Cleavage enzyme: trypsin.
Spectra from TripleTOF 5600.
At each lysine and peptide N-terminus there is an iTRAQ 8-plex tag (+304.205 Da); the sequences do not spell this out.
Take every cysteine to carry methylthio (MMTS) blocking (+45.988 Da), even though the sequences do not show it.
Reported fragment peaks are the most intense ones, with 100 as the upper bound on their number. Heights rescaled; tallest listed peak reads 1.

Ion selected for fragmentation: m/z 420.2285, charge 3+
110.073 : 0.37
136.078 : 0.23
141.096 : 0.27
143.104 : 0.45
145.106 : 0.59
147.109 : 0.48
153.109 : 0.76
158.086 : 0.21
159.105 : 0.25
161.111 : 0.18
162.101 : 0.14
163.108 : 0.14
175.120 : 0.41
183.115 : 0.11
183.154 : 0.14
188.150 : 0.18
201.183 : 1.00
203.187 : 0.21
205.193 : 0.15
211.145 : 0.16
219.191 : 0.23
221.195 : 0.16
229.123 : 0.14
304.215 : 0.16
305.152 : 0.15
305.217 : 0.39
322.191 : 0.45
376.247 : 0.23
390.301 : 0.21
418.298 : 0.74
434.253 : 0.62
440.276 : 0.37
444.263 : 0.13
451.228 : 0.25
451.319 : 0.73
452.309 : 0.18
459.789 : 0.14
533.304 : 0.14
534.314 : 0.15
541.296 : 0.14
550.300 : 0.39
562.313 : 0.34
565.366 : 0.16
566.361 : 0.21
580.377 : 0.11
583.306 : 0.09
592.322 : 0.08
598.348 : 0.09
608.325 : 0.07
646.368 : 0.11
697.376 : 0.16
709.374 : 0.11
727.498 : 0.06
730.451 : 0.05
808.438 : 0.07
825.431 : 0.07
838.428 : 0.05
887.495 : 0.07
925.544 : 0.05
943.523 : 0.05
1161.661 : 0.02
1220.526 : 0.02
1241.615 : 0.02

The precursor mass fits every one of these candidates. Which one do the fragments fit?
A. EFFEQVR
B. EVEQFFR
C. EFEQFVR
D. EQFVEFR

Candidate D, EQFVEFR. For the b and y ions, the match counts are 3 for A, 4 for B, 4 for C and 10 for D.

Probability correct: 99%
Peak annotations:
y1 175.120
y2 322.191
y3 451.228
y4 550.300
y5 697.376
y6 825.431
b1 434.253
b2 562.313
b3 709.374
b4 808.438
a2 534.314